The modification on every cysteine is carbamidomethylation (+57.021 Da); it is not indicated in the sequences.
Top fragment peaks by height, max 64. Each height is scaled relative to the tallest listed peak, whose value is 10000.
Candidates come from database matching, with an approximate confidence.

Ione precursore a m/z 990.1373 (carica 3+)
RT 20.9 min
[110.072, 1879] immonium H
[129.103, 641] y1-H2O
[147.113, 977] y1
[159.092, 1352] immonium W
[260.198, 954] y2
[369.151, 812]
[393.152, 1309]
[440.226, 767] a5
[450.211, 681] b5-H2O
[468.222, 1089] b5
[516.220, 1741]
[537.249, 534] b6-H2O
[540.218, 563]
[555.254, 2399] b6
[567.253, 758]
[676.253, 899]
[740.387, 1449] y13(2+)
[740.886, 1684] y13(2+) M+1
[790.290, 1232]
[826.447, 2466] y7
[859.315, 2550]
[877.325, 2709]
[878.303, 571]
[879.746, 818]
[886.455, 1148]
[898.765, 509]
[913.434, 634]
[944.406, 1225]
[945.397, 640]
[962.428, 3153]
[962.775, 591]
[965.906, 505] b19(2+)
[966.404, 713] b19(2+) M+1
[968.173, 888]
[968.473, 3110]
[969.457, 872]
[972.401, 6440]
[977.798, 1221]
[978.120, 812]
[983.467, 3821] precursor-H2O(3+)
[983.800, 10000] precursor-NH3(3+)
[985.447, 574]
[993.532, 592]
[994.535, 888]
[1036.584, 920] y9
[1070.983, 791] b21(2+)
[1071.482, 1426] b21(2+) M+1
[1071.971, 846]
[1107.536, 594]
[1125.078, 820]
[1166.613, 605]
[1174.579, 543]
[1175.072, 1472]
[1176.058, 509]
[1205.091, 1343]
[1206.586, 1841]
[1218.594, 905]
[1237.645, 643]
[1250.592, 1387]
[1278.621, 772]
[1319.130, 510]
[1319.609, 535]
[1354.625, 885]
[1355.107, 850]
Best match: SAATHSPM(+15.99)MQVASGN(+0.98)GDRDPLPPGWEIK isolated at M+2
Estimated probability: 0.85
Modifications: oxidation on M8 and deamidation on N15
Protein's organism: Homo sapiens
Order taken from the database: S1-H5, P7-N15, G16-D19, P20-L21, P22-E26

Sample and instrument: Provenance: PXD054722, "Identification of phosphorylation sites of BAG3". The sample was prepared from Homo sapiens. enzyme=trypsin. The spectra come from Q Exactive, and fragmentation was by HCD.